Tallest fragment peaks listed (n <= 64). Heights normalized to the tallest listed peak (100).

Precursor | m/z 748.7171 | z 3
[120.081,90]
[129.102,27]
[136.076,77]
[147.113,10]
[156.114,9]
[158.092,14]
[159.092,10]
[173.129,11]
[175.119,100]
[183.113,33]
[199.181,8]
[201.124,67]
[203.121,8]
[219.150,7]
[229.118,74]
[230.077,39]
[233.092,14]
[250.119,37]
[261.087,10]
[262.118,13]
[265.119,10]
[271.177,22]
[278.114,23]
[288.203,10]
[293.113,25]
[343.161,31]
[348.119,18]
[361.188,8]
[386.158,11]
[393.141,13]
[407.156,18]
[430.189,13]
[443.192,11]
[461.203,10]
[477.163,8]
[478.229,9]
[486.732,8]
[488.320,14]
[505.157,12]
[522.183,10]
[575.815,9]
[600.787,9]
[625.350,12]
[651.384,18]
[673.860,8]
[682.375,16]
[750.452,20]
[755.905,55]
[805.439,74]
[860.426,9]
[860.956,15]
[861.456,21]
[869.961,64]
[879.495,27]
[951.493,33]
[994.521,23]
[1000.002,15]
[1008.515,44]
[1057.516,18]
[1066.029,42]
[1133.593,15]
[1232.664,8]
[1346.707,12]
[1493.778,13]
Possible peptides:
1. IDNYEVFNVRDEVYSLLR, probability 0.99
Modifications: none
Elemental formula: C101H154N26O32
Calculated mass: 2243.1222 Da
Precursor mass error: +3.2 ppm
Explained intensity: 83%
Cleavages seen: 16 of 17
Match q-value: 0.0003
Protein: Chemotaxis protein CheA (cheA, F7IW68)
Residues: 686-703
Species: Treponema denticola
Measured neutral mass: 2243.129 Da
Residues whose order the peaks leave open: S15-L16
Annotated peaks:
mz,ion
120.081,imm F
136.076,imm Y
158.092,y_1-NH3
175.119,y_1
201.124,a_2
229.118,b_2
230.077,int. DN
250.119,int. NY-CO
262.118,int. FN
265.119,int. YE-CO
271.177,y_2-NH3
278.114,int. NY
288.203,y_2
293.113,int. YE
343.161,b_3
361.188,int. VFN
393.141,int. DNY
407.156,int. NYE
488.320,y_4
522.183,int. DNYE
575.815,y_9++
625.350,y_10++
651.384,y_5
673.860,y_11-NH3++
682.375,y_11++
750.452,y_6
755.905,y_12++
805.439,y_13++
860.956,y_14-H2O++
861.456,y_14-H2O++ 13C
869.961,y_14++
879.495,y_7
951.493,y_15++
994.521,y_8
1000.002,y_16-NH3++
1008.515,y_16++
1057.516,y_17-NH3++
1066.029,y_17++
1133.593,y_9-NH3
1232.664,y_10-NH3
1346.707,y_11-NH3
1493.778,y_12-NH3

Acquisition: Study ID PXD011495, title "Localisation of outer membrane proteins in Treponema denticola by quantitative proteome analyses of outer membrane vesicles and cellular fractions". The sample was taken from Treponema denticola ATCC 35405. Sample details: strain: ATCC 35405. Enzyme used for proteolysis: trypsin. Peptides were fragmented with HCD and the spectra were recorded on Q Exactive.